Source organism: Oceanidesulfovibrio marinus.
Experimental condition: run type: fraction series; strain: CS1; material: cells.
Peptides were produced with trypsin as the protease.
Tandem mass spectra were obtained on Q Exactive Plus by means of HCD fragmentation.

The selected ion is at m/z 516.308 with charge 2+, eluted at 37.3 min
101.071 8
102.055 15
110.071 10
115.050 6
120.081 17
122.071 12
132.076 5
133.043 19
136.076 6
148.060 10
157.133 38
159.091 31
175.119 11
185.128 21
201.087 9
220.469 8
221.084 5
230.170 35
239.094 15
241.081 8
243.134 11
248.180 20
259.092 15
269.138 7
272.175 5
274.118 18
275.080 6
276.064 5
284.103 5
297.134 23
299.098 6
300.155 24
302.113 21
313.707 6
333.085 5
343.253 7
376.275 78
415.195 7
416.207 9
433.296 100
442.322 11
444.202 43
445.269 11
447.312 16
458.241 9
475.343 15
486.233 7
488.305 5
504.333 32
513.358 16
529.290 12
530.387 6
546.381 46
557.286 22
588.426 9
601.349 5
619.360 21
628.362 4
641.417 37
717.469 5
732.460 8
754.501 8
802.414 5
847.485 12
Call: AIDWLGK[TMT6plex]
How sure: very high, 98%
Mods: a TMT 6/10/11-plex tag on K7 | Formula: C46[13C]4H79N10[15N]O12 | Theoretical neutral mass: 1030.6014 Da | Explained intensity: 40% | Bond coverage: 5 of 6 | Protein match: Flavodoxin family protein (DQK91_06290, A0A6P1ZI48) | Observed mass: 1030.601 Da | Order not fixed by the main ion series: A1-I2
Assigned peaks:
433.296,y2
376.275,y1
546.381,y3
157.133,a2
230.170,whole tag
159.091,imm. W
300.155,b3
185.128,b2
847.485,y5
458.241,a4
732.460,y4
415.195,int IDW
486.233,b4